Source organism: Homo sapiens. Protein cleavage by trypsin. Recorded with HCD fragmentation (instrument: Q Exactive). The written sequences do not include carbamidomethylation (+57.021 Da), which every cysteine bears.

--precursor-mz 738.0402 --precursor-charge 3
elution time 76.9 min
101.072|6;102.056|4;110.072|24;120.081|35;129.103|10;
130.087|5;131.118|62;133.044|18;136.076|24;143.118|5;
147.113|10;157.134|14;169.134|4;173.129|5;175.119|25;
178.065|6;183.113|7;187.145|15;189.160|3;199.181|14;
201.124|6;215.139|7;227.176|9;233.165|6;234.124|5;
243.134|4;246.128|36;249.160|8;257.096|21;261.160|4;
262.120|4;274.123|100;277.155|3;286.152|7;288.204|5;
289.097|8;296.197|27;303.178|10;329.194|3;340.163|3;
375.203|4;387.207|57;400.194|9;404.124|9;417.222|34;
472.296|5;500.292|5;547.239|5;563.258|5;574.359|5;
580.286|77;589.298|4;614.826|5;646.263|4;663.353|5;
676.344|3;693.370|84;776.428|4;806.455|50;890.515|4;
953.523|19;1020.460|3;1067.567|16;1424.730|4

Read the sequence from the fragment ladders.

The neutral mass calculated from the precursor m/z 738.0402 and charge 3+ is 2211.099 Da.

y ladder, starting at 19.018 for water plus a proton, read from the C-terminus:
y1 175.119: +156.101 = R
y2 303.178: +128.059 = Q
y3 417.222: +114.044 = N
y4 580.286: +163.064 = Y
y5 693.370: +113.084 = L/I
y6 806.455: +113.085 = L/I
y7 953.523: +147.068 = F
y8 1067.567: +114.044 = N
y? 1424.730: +357.163 = a stretch that the mass alone does not identify
Difference between MH+ and the last y ion: 787.38 = a stretch that the mass alone does not identify

b ions, from the N-terminus, starting at a proton (1.007):
b2 274.123: +273.116 = possibly C(+57.02) + L/I, or S + W (order not shown)
b3 387.207: +113.084 = L/I
b4 500.292: +113.085 = L/I

From b 500.292, y 1424.730 and the neutral mass: 288.09 = possibly C(+57.02) + Q (order not shown)

The steps fix (273.116 Da)LL(288.09 Da)(357.163 Da)NFLLYNQR, where a mass stands for residues that they leave open. Read L as L or I.

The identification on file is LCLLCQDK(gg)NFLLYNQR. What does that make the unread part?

273.116: LC(cam), 273.115 by calculation
288.09: C(cam)Q, 288.089 by calculation
357.163: DK(gg), 357.165 by calculation
Its calculated mass is 2211.093 Da, and the precursor gives 2211.099.

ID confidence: 99%
Identified fragments:
y1	175.119
y2	303.178
y3	417.222
y4	580.286
y5	693.370
y6	806.455
y7	953.523
y8	1067.567
y10	1424.730
b2	274.123
b3	387.207
b4	500.292
y2-NH3	286.152
y3-NH3	400.194
y4-NH3	563.258
y5-NH3	676.344
a2	246.128
a4	472.296
int LL-CO	199.181
int LL	227.176
int FL-CO	233.165
int NF-CO	234.124
int LY-CO	249.160
int FL	261.160
int NF	262.120
int LY	277.155
int CQ	289.097
int NFL	375.203
int CQD	404.124
int CLLC	547.239
int CQDK(gg)	646.263
Imm-Q	101.072
Imm-F	120.081
Imm-C(cam)	133.044
Imm-Y	136.076